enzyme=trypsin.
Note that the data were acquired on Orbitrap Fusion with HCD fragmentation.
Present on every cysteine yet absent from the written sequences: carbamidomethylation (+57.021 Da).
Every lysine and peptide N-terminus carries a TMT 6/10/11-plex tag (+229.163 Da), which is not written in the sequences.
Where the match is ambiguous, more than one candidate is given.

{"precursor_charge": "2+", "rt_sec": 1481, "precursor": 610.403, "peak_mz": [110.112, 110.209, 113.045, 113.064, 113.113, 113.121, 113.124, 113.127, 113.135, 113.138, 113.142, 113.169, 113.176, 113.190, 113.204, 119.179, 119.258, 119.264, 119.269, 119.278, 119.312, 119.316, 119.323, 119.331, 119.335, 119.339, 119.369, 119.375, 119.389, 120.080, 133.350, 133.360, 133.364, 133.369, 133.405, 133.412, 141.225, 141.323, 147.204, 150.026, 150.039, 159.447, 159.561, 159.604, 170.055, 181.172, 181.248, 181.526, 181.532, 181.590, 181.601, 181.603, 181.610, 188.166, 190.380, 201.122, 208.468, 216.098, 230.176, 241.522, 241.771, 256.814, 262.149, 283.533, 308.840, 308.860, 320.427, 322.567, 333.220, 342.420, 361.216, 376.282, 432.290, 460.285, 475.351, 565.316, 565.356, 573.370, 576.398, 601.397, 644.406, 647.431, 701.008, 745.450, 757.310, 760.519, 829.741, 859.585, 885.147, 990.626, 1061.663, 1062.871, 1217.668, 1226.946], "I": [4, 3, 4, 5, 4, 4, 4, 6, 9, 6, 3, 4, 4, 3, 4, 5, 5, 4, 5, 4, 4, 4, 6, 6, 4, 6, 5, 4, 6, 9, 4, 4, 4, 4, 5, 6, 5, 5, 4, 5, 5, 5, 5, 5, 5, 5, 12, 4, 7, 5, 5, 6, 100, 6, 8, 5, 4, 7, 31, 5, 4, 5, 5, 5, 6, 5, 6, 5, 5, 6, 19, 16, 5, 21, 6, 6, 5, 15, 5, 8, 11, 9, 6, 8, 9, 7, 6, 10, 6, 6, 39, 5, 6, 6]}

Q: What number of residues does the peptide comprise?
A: Residues: 7.

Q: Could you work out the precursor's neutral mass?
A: With 1.00728 as the proton mass, (m/z − 1.00728) × 2 = 1218.791 Da.

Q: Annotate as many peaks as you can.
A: b2 460.285; b1 361.216; y1 376.282; b3 573.370; b4 644.406; y6 859.585; y4 647.431; b5 745.450; p-H2O(2+) 601.397; y5 760.519; y2 475.351; y3 576.398; a2 432.290; a1 333.220

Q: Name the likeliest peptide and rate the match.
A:
1. MVIATVK, 0.98